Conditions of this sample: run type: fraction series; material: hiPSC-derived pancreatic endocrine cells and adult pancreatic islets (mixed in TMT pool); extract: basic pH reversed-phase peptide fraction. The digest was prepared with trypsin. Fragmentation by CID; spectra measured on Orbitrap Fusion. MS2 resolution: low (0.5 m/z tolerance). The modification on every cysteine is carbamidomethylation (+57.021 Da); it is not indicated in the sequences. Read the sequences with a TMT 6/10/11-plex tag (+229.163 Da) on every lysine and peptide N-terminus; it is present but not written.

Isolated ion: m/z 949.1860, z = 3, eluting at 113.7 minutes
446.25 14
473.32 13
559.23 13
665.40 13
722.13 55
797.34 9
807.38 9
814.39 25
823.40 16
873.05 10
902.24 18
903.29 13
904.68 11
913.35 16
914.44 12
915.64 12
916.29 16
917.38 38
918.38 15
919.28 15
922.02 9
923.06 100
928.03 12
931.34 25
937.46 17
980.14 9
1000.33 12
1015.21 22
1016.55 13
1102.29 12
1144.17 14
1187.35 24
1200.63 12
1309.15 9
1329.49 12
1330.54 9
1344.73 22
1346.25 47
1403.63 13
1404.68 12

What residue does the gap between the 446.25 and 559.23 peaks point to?
Gap of 112.98 observed, consistent with residue mass 113.08 for leucine or isoleucine (L/I).

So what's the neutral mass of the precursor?
2844.536 Da, obtained as 3 × (m/z − 1.00728).

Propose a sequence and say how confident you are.
1. SEITNQLSVSDINSQSVGGARPK	0.99

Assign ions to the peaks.
473.32 y2
814.39 y6
913.35 y7
1000.33 y8
1329.49 y11
665.40 y11^2
722.13 y12^2
823.40 y14^2
916.29 y16^2
1144.17 y20^2
1200.63 y21^2
446.25 b2
559.23 b3
902.24 b6
1403.63 b11
923.06 b15^2
1016.55 b17^2
1187.35 b21^2
797.34 y6-NH3
903.29 b6+i
914.44 y7+i
1330.54 y11+i
1404.68 b11+i

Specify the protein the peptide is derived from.
Zinc finger FYVE domain-containing protein 16 (ZFYVE16, Q7Z3T8), residues 628 to 650.

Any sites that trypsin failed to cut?
Zero.